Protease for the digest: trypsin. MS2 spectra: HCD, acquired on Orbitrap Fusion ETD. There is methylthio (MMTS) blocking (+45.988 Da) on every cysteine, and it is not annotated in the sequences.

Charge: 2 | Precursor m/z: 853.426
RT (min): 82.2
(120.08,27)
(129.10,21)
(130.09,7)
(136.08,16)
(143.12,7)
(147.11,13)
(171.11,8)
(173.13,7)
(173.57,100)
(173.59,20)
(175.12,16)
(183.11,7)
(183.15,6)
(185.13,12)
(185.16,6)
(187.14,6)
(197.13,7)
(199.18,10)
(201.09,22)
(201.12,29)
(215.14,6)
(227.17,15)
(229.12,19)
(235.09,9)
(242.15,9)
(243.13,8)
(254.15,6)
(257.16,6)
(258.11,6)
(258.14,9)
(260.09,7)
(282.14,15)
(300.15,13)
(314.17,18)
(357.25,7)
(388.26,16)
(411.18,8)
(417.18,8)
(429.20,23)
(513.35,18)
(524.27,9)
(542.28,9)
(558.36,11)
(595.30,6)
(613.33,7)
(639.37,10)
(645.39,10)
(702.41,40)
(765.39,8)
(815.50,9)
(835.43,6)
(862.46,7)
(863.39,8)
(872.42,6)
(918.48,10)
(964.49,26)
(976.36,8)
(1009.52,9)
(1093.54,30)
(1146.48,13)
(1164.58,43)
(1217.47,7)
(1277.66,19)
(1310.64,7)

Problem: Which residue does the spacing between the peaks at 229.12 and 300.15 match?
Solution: Measured gap 71.03 versus residue mass 71.04: a match to alanine (A).

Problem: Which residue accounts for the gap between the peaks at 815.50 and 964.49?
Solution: Observed difference: 148.99. Matching residue: cysteine (C) with methylthio (MMTS) blocking. Residue mass: 149.00.

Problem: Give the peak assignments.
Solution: 147.11 y1 +K, 388.26 y3 +IQ, 558.36 y5 +GL, 645.39 y6 +S, 702.41 y7 +G, 815.50 y8 +I, 964.49 y9 +C, 1093.54 y10 +E, 1164.58 y11 +A, 1277.66 y12 +L, 229.12 b2 +EV, 300.15 b3 +A, 429.20 b4 +E, 542.28 b5 +L, 129.10 y1-H2O, 130.09 y1-NH3, 257.16 y2-H2O, 258.14 y2-NH3, 282.14 b3-H2O, 411.18 b4-H2O, 524.27 b5-H2O, 595.30 b6-H2O, 201.12 a2, 143.12 int VA-CO, 171.11 int VA, 185.13 int LA, 199.18 int LI-CO, 201.09 int AE, 215.14 int EL-CO, 227.17 int LI, 242.15 int IQ, 243.13 int EL, 314.17 int AEL

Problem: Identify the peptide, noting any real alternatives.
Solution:
#1 EVAELAECIGSGLIQK 0.99

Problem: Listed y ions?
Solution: y1, y3, y5, y6, y7, y8, y9, y10, y11 and y12.